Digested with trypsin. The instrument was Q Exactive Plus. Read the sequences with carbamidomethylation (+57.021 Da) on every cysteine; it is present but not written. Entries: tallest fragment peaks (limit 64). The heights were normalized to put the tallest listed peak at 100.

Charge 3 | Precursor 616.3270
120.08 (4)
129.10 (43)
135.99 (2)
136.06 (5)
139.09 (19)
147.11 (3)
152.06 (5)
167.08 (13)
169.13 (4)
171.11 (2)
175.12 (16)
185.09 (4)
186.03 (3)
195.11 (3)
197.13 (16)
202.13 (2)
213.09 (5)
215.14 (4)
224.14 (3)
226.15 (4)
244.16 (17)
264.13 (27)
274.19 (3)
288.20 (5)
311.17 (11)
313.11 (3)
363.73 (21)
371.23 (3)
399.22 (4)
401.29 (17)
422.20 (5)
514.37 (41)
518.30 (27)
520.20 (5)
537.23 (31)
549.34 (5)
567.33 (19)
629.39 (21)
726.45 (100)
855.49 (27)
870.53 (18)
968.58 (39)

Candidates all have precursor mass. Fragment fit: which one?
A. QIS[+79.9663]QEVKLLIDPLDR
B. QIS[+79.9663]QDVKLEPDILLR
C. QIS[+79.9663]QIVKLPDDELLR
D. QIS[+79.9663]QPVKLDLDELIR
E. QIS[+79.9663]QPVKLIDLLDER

Select B (QIS[+79.9663]QDVKLEPDILLR). For the b and y ions, the match counts are 1 for A, 9 for B, 3 for C, 3 for D and 1 for E.

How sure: 99%
Labelled peaks:
175.12  y1
185.09  int. PD-CO
213.09  int. PD
224.14  b2-H2O
288.20  y2
311.17  b3-H3PO4
363.73  y6++
371.23  int. KLE
401.29  y3
514.37  y4
629.39  y5
726.45  y6
855.49  y7
968.58  y8